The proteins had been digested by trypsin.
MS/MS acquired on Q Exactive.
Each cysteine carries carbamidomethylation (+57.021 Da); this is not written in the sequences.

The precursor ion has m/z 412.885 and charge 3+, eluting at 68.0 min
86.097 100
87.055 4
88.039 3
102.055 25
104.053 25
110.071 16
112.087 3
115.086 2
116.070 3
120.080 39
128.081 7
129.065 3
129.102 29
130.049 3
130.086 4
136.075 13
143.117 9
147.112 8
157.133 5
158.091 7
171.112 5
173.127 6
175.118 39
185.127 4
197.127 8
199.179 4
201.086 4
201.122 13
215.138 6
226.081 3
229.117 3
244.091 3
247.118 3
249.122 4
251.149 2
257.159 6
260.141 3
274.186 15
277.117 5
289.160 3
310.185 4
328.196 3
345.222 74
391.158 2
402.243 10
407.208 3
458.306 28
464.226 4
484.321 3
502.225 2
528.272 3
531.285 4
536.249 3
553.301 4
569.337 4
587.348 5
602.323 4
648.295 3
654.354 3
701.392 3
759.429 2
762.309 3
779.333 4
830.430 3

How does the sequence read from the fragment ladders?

The precursor ion (m/z 412.885, charge 3+) has a neutral mass of 1235.633 Da.

Here is the y series, read from the C-terminus and starting from water plus a proton (19.018):
y1 175.118: +156.100 = R
y2 274.186: +99.068 = V
y3 345.222: +71.036 = A
y4 458.306: +113.084 = L/I
y5 587.348: +129.042 = E
y6 701.392: +114.044 = N
y7 830.430: +129.038 = E
How far from the last y ion to MH+? 406.21 = a gap (residues unknown)

Reading the b ions from the N-terminus, with a proton (1.007) as the start:
b2 260.141: +259.134 = a gap that fits K + M (order open)
b3 407.208: +147.067 = F
b4 536.249: +129.041 = E
b6 779.333: +243.084 = a gap that fits D + Q, or E + N, or G + W (order open)

Sequence with mass gaps: [259.134]FENELAVR. Any L could be I.

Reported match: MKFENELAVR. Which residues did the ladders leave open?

MK weighs 259.135, for the gap of 259.134.
Whole peptide: calculated 1235.633 Da, measured 1235.633.

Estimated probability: 99%
Peak identities: immonium L/I 86.097, immonium N 87.055, immonium E 102.055, immonium M 104.053, immonium R-NH3 112.087, immonium F 120.080, internal-AV-CO 143.117, internal-LA-CO 157.133, y1-NH3 158.091, internal-AV 171.112, y1 175.118, internal-LA 185.127, internal-EN-H2O 226.081, internal-EN 244.091, internal-FE-CO 249.122, y2-NH3 257.159, b2 260.141, y2 274.186, internal-FE 277.117, y3-NH3 328.196, y3 345.222, internal-FEN 391.158, b3 407.208, y4 458.306, b4 536.249, y9²⁺ 553.301, y5-H2O 569.337, y5 587.348, y6 701.392, b6-NH3 762.309, b6 779.333, y7 830.430